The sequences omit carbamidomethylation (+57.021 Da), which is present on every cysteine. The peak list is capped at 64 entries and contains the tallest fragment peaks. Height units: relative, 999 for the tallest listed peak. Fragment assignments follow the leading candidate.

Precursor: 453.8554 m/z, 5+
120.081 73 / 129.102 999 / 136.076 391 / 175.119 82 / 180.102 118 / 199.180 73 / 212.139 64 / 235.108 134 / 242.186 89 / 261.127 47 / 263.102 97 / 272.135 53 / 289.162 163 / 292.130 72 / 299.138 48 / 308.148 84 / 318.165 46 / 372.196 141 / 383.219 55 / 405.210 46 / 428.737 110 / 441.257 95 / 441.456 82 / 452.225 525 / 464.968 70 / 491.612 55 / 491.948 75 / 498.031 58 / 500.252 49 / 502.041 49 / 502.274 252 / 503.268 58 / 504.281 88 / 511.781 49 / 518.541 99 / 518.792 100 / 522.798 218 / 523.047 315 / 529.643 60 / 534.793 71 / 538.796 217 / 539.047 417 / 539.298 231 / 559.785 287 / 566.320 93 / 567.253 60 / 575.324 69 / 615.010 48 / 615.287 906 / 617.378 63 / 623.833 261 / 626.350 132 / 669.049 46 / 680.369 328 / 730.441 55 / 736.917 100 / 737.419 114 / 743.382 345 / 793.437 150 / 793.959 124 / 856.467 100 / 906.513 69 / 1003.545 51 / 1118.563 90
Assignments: imm. F at 120.08, imm. Y at 136.08, y1 at 175.12, internal DF-CO at 235.11, internal LK at 242.19, b2 at 261.13, internal DF at 263.10, y2-NH3 at 272.14, y2 at 289.16, internal YQ at 292.13, y4²⁺ at 308.15, y5²⁺ at 372.20, internal YQL at 405.21, y6²⁺ at 428.74, y3 at 452.23, y11³⁺ at 491.61, y11³⁺+i at 491.95, y7²⁺ at 502.27, internal LKDF at 504.28, y8²⁺ at 559.79, y4 at 615.29, y9²⁺ at 623.83, y14³⁺ at 626.35, y15³⁺ at 669.05, y10²⁺ at 680.37, y11²⁺ at 736.92, y11²⁺+i at 737.42, y5 at 743.38, y6 at 856.47, b7 at 906.51, y7 at 1003.55, y8 at 1118.56
Sequence: IM[Oxidation]KYQLLLKDFLKYYNR
Estimated confidence: 0.99
Formula: C108H169N25O26S; Monoisotopic mass: 2264.2391 Da; Share of listed intensity explained: 56%; Cleavages seen: 13 of 16; Protein match: Rho guanine nucleotide exchange factor 25 (ARHGEF25, Q86VW2); Residues the ladder does not order: I1-M2, Y4-L6

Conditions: Source species: Homo sapiens. Protease used: trypsin. The technique used to fragment the peptides was HCD.